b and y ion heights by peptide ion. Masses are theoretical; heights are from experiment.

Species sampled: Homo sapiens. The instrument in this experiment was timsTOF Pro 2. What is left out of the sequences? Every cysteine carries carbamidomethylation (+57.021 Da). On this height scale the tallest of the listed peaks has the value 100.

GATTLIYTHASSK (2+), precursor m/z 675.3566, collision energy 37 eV
444.245 <64> b5
529.273 <56> y5
557.329 <100> b6
630.321 <79> y6
793.384 <84> y7
821.440 <24> b8
906.468 <76> y8
1019.552 <33> y9
1120.600 <61> y10

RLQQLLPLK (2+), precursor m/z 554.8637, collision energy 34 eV
260.197 <34> y2
357.250 <49> y3
398.251 <31> b3
526.310 <70> b4
583.418 <71> y5
639.394 <100> b5
752.478 <75> b6
849.531 <28> b7
952.619 <18> y8
962.615 <36> b8

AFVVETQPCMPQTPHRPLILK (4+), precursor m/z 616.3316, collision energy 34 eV
219.113 <41> b2
260.197 <28> y2
318.181 <90> b3
417.250 <39> b4
487.319 <37> y8++
537.843 <54> y9++
546.292 <91> b5
583.418 <56> y5
647.340 <16> b6
650.398 <60> y11++
715.919 <100> y12++
739.519 <27> y6
775.398 <38> b7
795.934 <23> y13++
844.460 <70> y14++
959.013 <40> y16++
973.631 <67> y8
1023.535 <32> y17++
1074.678 <19> y9
1122.603 <44> y19++
1202.737 <19> y10
1299.790 <34> y11